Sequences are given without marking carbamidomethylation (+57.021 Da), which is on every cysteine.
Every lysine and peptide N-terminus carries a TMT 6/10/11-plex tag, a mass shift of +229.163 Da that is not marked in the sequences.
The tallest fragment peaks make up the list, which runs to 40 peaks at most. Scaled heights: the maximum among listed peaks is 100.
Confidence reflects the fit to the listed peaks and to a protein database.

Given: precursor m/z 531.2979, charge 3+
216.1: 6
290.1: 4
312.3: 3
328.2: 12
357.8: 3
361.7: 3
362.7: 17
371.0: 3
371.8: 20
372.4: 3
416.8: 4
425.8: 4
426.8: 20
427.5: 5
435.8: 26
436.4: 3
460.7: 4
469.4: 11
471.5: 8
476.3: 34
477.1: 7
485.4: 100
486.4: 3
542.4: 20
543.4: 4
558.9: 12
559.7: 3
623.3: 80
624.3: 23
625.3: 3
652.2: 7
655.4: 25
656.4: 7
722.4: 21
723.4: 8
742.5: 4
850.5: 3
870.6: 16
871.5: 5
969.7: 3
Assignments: [(290.1, "y2"), (312.3, "y4²⁺"), (328.2, "b5²⁺"), (361.7, "y5²⁺"), (362.7, "b6-H2O²⁺"), (371.8, "b6²⁺"), (416.8, "y6-H2O²⁺"), (425.8, "y6²⁺"), (426.8, "b7-H2O²⁺"), (435.8, "b7²⁺"), (469.4, "y7²⁺"), (471.5, "b3"), (476.3, "y3"), (477.1, "y3 13C"), (485.4, "b8²⁺"), (542.4, "b4"), (543.4, "b4 13C"), (558.9, "b9²⁺"), (623.3, "y4"), (624.3, "y4 13C"), (655.4, "b5"), (656.4, "b5 13C"), (722.4, "y5"), (723.4, "y5 13C"), (742.5, "b6"), (850.5, "y6"), (870.6, "b7"), (871.5, "b7 13C"), (969.7, "b8")]
Best match: AIGALSQVFWDR
Reliability: 99%
Next best: none found
Modifications: only the fixed ones; Molecular formula: C71[13C]4H115N18[15N]O19; Intensity explained: 92%; Backbone bonds with an ion: 8 of 11; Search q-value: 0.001; Taxon: Pelagomonas calceolata; Order not shown by the fragments: A1-G3, D11-R12

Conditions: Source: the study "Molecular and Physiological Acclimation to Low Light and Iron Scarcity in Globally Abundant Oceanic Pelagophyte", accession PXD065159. The material is from Pelagomonas calceolata. Experimental condition: strain: CCMP1756; material: cells; medium: Aquil synthetic seawater; mixed conditions: iron replete, deplete and resupply at high and low light, day and night, plus pooled reference; fraction: 10. Digestion: trypsin. Instrument: LTQ Orbitrap Velos, CID. Expect fragment mass errors of up to 0.5 m/z.